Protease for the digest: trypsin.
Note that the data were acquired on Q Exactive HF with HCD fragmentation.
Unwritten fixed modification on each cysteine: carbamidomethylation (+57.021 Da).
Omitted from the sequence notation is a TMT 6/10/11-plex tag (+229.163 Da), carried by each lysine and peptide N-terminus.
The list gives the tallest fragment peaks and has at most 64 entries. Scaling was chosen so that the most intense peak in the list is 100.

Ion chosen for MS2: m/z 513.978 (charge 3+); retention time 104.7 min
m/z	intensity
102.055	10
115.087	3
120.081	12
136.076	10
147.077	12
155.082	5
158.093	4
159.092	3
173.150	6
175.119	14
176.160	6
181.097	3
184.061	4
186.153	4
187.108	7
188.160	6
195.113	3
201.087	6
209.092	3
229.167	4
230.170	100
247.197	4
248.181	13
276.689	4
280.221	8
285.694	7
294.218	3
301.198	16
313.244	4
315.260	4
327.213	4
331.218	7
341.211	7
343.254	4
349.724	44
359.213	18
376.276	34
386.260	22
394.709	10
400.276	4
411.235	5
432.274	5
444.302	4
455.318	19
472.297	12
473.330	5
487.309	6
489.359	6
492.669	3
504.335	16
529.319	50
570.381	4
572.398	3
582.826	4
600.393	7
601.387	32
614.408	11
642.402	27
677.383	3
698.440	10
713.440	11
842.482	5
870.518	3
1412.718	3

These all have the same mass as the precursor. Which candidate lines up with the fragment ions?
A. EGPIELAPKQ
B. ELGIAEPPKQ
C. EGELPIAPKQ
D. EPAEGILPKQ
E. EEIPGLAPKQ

ELGIAEPPKQ, labeled B. Count the b and y ions that match: 5 for A, 12 for B, 5 for C, 5 for D and 5 for E.

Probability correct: 99%
Peak labels: 147.077 is y1, 504.335 is y2, 601.387 is y3, 301.198 is y3²⁺, 698.440 is y4, 349.724 is y4²⁺, 359.213 is b1, 472.297 is b2, 529.319 is b3, 642.402 is b4, 713.440 is b5, 842.482 is b6, 487.309 is y2-NH3, 341.211 is y4-NH3²⁺, 331.218 is a1, 444.302 is a2, 614.408 is a4, 102.055 is imm. E, 230.170 is whole tag